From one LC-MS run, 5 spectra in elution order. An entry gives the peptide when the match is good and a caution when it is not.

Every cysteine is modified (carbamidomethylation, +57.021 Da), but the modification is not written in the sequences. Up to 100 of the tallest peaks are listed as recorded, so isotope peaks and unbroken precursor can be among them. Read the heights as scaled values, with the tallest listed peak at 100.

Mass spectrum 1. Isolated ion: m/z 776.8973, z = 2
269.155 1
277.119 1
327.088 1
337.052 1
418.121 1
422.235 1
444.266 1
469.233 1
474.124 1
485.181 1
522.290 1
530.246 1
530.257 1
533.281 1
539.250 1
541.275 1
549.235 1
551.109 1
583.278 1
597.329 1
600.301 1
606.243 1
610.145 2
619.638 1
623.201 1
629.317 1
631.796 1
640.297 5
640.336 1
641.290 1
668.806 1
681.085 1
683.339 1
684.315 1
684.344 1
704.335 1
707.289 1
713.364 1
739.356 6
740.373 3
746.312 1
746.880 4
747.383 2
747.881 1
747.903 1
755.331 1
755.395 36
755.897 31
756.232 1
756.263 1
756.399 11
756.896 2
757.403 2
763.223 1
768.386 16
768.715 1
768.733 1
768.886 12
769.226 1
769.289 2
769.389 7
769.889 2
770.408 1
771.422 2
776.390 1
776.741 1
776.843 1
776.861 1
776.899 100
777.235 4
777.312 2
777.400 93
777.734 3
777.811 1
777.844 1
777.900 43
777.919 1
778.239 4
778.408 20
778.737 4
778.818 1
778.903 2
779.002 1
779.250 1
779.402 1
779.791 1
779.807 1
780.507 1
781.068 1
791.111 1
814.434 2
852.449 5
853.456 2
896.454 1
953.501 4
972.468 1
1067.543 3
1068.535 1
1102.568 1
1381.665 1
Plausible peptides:
* K[Carbamyl]GEKNTIVTSYNR 0.85
* other 0.15
Annotated peaks: {"469.233": "b4-NH3", "539.250": "y4", "583.278": "b5-NH3", "600.301": "b5", "640.297": "y5", "683.339": "b6-H2O", "684.315": "b6-NH3", "684.344": "b6-H2O M+1", "739.356": "y6", "768.386": "precursor-NH3++", "768.886": "precursor-NH3++ M+1", "769.389": "precursor-NH3++ M+2", "769.889": "precursor-NH3++ M+3", "776.899": "precursor++", "777.400": "precursor++ M+1", "814.434": "b7", "852.449": "y7", "853.456": "y7 M+1", "953.501": "y8", "1067.543": "y9"}

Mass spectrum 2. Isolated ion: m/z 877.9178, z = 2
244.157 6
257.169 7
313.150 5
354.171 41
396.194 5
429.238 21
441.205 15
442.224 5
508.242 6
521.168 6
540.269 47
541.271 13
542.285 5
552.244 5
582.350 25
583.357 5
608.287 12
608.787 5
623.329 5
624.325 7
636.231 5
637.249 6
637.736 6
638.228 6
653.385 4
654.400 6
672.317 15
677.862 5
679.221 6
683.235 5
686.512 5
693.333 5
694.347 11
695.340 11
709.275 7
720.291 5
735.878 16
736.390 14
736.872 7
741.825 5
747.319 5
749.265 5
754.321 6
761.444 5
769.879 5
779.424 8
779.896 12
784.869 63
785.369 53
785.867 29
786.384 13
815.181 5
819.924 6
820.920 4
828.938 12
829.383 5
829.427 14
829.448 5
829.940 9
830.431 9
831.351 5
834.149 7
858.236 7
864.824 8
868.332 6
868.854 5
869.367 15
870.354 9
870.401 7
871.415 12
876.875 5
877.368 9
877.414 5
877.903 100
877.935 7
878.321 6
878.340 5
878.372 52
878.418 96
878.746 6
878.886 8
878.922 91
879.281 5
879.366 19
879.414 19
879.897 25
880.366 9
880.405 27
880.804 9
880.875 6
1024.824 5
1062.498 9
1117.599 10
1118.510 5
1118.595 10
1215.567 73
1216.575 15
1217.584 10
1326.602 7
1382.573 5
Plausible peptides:
* VSPQQPGPSGS[Phospho]APQLPK 0.60
* VSPQQPGPS[Phospho]GSAPQLPK 0.30
Annotated peaks (first sequence): {"313.150": "internal-SPQ", "354.171": "internal-PQQ", "441.205": "internal-SPQQ", "540.269": "b5", "541.271": "b5 M+1", "582.350": "y5", "583.357": "y5 M+1", "608.287": "y12++", "608.787": "y12++ M+1", "623.329": "y13-H3PO4++", "672.317": "y13++", "694.347": "b7", "735.878": "y15-H3PO4++", "784.869": "y15++", "785.369": "y15++ M+1", "785.867": "y15++ M+2", "828.938": "precursor-H3PO4++", "1117.599": "y12-H3PO4", "1118.510": "y11", "1118.595": "y12-H3PO4 M+1", "1215.567": "y12", "1216.575": "y12 M+1", "1217.584": "y12 M+2", "1326.602": "y13-NH3"}

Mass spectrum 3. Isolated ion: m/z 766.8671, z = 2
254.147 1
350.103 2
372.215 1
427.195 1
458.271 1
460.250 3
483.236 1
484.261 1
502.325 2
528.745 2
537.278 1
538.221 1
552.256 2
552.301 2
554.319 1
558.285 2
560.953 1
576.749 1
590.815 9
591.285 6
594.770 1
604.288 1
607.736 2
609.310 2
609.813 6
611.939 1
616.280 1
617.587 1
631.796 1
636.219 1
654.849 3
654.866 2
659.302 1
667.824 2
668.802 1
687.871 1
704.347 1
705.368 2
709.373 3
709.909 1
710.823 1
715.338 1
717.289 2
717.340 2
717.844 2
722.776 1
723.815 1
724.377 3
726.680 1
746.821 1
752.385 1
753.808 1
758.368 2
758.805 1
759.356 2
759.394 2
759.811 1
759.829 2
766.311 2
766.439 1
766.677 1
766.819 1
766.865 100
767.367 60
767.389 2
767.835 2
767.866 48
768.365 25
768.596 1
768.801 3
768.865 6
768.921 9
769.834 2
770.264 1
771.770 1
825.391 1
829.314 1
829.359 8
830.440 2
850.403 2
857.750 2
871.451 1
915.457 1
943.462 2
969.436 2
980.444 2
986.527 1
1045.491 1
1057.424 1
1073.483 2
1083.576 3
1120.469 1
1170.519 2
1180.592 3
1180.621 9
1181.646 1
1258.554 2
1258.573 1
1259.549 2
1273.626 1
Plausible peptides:
* AEDDRIELMNAQK 0.55
* other 0.45
Annotated peaks: {"460.250": "y4", "591.285": "y5", "609.310": "y10++", "766.865": "precursor++", "767.367": "precursor++ M+1", "767.866": "precursor++ M+2", "768.365": "precursor++ M+3", "829.359": "b7", "1045.491": "a9", "1073.483": "b9", "1170.519": "b10-NH3", "1258.573": "b11"}

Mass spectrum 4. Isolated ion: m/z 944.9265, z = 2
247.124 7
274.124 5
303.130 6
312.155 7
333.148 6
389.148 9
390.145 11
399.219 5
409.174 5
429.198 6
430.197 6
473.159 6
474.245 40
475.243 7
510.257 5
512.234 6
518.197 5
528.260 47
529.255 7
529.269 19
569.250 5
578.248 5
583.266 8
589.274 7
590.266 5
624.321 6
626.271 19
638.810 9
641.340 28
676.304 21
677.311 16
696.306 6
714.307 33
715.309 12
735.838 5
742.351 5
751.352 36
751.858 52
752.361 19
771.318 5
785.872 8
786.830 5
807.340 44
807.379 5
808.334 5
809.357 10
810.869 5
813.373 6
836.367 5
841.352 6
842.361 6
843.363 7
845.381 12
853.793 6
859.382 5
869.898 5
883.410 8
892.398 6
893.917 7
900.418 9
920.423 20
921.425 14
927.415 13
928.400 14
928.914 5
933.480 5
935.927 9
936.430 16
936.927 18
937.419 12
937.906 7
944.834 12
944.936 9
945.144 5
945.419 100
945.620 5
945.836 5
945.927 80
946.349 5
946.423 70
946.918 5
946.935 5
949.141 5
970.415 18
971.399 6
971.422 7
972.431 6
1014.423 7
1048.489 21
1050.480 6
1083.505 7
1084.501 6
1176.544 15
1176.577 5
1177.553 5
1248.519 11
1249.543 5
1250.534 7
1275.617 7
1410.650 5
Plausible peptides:
* EVEAVIPDHCIFASNTS 0.25
* other 0.75
Annotated peaks: {"303.130": "y3-H2O", "429.198": "b4", "510.257": "b5-H2O", "528.260": "b5", "626.271": "y6", "641.340": "b6", "883.410": "b16-H2O++", "892.398": "b16++", "935.927": "precursor-H2O++", "936.430": "precursor-NH3++", "936.927": "precursor-NH3++ M+1", "944.936": "precursor++", "1248.519": "y11", "1410.650": "b12"}

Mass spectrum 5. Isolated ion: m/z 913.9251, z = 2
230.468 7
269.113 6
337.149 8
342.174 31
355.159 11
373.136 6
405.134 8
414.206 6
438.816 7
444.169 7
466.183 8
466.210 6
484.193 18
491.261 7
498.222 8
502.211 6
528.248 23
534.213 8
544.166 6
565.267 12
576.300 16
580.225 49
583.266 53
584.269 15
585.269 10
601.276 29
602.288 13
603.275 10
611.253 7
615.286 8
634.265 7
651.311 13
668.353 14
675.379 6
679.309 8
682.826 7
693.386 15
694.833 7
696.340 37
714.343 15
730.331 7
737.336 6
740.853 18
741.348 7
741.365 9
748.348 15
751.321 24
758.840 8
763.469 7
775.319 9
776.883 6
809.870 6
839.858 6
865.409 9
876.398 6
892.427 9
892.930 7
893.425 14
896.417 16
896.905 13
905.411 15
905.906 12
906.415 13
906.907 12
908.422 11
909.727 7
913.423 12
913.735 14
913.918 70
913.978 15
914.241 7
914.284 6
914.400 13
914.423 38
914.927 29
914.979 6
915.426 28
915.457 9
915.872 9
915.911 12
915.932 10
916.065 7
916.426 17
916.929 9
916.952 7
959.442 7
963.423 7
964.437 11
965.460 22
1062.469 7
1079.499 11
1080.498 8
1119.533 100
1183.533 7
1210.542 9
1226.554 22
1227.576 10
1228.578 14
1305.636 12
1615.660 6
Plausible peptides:
* EEAATVFNTLK[Carbamyl]NMCR 0.90
Annotated peaks: {"466.183": "y3", "484.193": "b5-H2O", "502.211": "b5", "580.225": "y4", "583.266": "b6-H2O", "584.269": "b6-H2O M+1", "585.269": "b6-H2O M+2", "601.276": "b6", "730.331": "b7-H2O", "740.853": "y12-NH3++", "748.348": "b7", "751.321": "y5", "905.411": "precursor-NH3++", "905.906": "precursor-NH3++ M+1", "906.415": "precursor-NH3++ M+2", "913.918": "precursor++", "963.423": "b9", "965.460": "y7", "1062.469": "y8-NH3", "1079.499": "y8", "1080.498": "y8 M+1", "1226.554": "y9"}

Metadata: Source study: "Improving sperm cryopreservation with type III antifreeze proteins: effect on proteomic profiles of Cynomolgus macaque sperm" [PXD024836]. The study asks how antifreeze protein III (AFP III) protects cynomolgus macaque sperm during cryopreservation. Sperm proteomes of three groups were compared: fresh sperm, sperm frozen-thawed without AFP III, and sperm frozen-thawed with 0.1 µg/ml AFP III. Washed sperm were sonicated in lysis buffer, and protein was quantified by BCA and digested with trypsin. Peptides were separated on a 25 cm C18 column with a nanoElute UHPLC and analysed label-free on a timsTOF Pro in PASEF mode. Sample conditions: organism: Macaca fascicularis; material: sperm. Enzyme: trypsin. The instrument in this experiment was timsTOF Pro.